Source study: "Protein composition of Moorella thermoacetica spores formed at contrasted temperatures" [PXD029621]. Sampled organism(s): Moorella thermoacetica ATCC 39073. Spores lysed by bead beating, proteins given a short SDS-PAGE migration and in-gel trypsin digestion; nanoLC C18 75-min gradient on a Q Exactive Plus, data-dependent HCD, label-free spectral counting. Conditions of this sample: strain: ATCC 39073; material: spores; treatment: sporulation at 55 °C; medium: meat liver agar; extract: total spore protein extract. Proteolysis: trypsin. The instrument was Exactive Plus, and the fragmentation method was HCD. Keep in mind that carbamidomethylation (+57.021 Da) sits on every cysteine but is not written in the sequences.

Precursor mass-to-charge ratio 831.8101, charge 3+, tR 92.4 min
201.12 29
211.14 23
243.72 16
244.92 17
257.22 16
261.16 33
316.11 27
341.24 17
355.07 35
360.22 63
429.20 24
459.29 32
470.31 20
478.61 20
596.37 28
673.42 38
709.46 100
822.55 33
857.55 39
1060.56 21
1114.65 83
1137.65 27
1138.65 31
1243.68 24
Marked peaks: 211.14 internal-PL | 261.16 y2+ | 316.11 internal-AED | 360.22 y3+ | 429.20 internal-IAED | 459.29 y4+ | 596.37 b6+ | 673.42 y6+ | 709.46 b7+ | 822.55 b8+ | 857.55 y8+ | 1114.65 y11+ | 1137.65 b11+ | 1138.65 b11+ isotope | 1243.68 y12+
Top candidate: TGKPLVIIAEDIEGEALATLVVNK (90%)
Molecular formula: C112H193N27O36
Calculated mass: 2492.4102 Da
Share of listed intensity explained: 76%
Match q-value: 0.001
Neutral mass: 2492.408 Da
Order not fixed by the main ion series: T1-V6, A9-D11, G14-A16, L17-A18, T19-L20, N23-K24